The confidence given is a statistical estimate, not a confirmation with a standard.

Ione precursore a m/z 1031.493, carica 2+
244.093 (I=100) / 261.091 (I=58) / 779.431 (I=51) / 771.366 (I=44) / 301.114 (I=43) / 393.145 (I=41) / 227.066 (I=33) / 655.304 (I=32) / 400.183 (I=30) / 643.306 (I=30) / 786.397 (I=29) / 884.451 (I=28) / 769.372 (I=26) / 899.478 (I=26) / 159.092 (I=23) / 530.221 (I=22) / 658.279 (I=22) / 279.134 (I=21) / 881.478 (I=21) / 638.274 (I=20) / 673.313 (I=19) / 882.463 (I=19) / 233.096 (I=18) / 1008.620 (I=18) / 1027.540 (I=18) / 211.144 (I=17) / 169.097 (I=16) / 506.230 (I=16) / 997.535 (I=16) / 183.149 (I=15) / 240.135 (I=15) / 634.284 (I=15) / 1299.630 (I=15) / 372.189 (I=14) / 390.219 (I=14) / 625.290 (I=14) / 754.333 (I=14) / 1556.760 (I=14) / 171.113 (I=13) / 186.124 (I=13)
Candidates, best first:
  NEGVSSVLLGASNAEQLMEN	confident, 99%
Mods: none
Monoisotopic mass: 2060.9684 Da
Share of listed intensity explained: 58%
Cleavages seen: 10 of 19
Protein's organism: Mus musculus
Observed mass: 2060.971 Da
Order not fixed by the main ion series: N1-E2, S5-V7, G10-A11, S12-E15, M18-N20
Ions assigned: 244.09 -> b2+ | 261.09 -> int. ME | 301.11 -> b3+ | 393.15 -> y3+ | 227.07 -> b2-NH3+ | 655.30 -> b7-H2O+ | 400.18 -> b4+ | 786.40 -> b8+ | 769.37 -> b8-NH3+ | 899.48 -> b9+ | 881.48 -> b9-H2O+ | 673.31 -> b7+ | 882.46 -> b9-NH3+ | 233.10 -> int. ME-CO | 1027.54 -> b11+ | 506.23 -> y4+ | 634.28 -> y5+ | 372.19 -> a4+ | 1556.76 -> b16+ | 171.11 -> int. LG

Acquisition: Sampled organism(s): Mus musculus. Recorded for this sample: material: brain. Digestion of the proteins employed trypsin. Instrument = Q Exactive.